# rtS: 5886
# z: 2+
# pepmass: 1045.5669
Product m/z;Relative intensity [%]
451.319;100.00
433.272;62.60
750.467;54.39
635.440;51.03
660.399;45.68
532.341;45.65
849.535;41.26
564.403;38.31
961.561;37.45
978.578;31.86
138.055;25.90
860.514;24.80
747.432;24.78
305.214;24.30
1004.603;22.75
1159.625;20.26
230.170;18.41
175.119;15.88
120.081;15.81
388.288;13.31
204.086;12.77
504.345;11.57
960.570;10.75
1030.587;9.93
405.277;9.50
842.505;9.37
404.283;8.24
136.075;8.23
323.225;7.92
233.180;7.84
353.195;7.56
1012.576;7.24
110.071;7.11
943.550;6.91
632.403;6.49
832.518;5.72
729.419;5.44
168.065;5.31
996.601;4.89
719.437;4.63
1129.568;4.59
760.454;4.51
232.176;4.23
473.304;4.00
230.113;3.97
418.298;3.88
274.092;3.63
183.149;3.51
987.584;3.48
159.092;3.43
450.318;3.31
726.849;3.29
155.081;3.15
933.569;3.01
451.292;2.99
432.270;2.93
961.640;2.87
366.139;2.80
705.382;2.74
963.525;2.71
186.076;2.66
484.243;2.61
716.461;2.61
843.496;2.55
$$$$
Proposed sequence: (+304.21)-QVQSLTC(+47.98)EVDALK(+304.21)
ID confidence: 90%
Modified residues: a TMTpro tag on the N-terminus, trioxidation on C7 and a TMTpro tag on K13
Formula: C76[13C]14H154N18[15N]4O31S
Theoretical neutral mass: 2089.1222 Da
Precursor mass error: -1.4 ppm
Bonds covered: 12 of 12
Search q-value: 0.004
Protein match: Vimentin (VIM, P08670)
Position in protein: 322-334
Measured neutral mass: 2089.119 Da
Order taken from the database: none
Assigned peaks: intact tag at 305.214; a1 at 405.277; b1 at 433.272; y1 at 451.319; a2 at 504.345; b2 at 532.341; y2 at 564.403; a3 at 632.403; y3 at 635.440; b3 at 660.399; a4 at 719.437; b4-H2O at 729.419; b4 at 747.432; y4 at 750.467; a5 at 832.518; b5-H2O at 842.505; b5-NH3 at 843.496; y5 at 849.535; b5 at 860.514; a6 at 933.569; b6-H2O at 943.550; y6-H2O at 960.570; b6 at 961.561; y6 at 978.578; y7 at 1129.568

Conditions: The biological material was derived from Homo sapiens. Enzymatic digestion was performed using trypsin. Acquisition: HCD on Orbitrap Exploris 480.